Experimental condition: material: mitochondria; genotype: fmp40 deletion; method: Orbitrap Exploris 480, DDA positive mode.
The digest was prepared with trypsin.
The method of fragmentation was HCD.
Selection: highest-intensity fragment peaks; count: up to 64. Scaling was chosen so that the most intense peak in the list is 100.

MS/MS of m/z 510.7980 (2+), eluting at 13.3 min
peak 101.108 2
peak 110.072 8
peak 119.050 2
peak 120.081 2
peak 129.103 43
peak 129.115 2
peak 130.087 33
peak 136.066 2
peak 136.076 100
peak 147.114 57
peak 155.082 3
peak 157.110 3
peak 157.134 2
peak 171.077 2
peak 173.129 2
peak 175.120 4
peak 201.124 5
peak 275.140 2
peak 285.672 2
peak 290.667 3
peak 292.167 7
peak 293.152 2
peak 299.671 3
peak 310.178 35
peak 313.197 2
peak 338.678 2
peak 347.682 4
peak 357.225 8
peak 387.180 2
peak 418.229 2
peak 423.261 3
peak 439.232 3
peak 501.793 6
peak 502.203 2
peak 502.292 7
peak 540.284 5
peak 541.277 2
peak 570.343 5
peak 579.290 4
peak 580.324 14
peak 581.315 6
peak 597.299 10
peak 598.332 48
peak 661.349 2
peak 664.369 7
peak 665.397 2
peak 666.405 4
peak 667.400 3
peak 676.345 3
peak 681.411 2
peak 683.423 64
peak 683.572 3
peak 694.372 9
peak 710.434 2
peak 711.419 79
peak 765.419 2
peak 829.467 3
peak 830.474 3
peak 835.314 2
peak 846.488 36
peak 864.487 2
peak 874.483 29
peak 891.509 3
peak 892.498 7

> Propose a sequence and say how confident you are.
RVTPGSLYK (confident)

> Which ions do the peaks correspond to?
[(136.076, "immonium Y"), (711.419, "b7"), (683.423, "a7"), (147.114, "y1"), (598.332, "b6"), (129.103, "y1-18"), (846.488, "a8"), (310.178, "y2"), (130.087, "y1-17"), (874.483, "b8"), (580.324, "b6-18"), (357.225, "b3"), (664.369, "y6"), (502.292, "prec-18^2 isotope"), (292.167, "y2-18"), (501.793, "prec-18^2"), (570.343, "a6"), (201.124, "int VT"), (299.671, "b6^2"), (290.667, "b6-18^2"), (423.261, "y3"), (155.082, "int PG"), (173.129, "int VT-28"), (765.419, "y7"), (129.115, "a1"), (864.487, "y8"), (101.108, "immonium K"), (293.152, "y2-17")]

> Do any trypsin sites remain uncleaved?
Yes, 1; the enzyme did not cut after R1.

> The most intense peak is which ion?
m/z 136.076 represents immonium Y, namely the immonium ion of tyrosine.